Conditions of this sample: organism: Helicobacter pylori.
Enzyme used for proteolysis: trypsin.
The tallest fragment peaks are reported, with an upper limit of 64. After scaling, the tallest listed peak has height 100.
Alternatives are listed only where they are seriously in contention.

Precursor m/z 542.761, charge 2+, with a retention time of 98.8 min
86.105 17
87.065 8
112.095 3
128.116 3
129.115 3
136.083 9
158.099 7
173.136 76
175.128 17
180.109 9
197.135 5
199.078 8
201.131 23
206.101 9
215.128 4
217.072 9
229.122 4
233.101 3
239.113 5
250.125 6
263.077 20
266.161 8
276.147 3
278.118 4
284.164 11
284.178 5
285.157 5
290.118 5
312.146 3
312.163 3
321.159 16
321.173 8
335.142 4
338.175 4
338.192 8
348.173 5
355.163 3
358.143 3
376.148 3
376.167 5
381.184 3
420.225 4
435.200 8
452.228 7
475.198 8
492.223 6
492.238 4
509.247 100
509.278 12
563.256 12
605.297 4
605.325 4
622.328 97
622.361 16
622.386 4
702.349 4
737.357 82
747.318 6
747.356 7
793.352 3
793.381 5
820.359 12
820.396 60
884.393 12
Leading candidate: SLM(+15.99)DLGNYR
Confidence: confident, 99%
Runners-up: n/a
Share of listed intensity explained: 48%
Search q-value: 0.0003
From protein: Small ribosomal subunit protein uS13 (rpsM, P56020)
Protein's organism: Helicobacter pylori
Order not shown by the fragments: S1-L2, N7-R9
Fragment assignments: y4 at 509.247, y5 at 622.328, y6 at 737.357, y7-CH4SO at 820.396, y2-NH3 at 321.159, y7 at 884.393, y3-NH3 at 435.200, y3 at 452.228, y4-NH3 at 492.223, int. LGN at 285.157, y5-NH3 at 605.297, imm R at 129.115